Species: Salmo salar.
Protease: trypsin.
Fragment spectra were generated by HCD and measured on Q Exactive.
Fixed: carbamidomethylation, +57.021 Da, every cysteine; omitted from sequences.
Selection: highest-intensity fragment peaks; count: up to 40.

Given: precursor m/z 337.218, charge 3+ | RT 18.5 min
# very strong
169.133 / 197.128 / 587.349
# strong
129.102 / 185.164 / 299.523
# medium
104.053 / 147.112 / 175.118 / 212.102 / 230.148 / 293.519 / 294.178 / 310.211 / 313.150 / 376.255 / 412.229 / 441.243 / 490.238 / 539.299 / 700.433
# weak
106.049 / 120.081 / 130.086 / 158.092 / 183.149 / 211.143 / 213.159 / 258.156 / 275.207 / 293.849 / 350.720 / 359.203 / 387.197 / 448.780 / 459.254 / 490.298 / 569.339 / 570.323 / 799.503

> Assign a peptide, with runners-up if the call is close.
IPVIPNTKK (confidence 0.99)

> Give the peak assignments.
147.11: y1; 275.21: y2; 376.26: y3; 490.30: y4; 587.35: y5; 294.18: y5^2; 700.43: y6; 350.72: y6^2; 799.50: y7; 448.78: y8^2; 299.52: y8^3; 211.14: b2; 310.21: b3; 129.10: y1-H2O; 130.09: y1-NH3; 569.34: y5-H2O; 570.32: y5-NH3; 183.15: a2; 313.15: int PNT; 441.24: int PNTK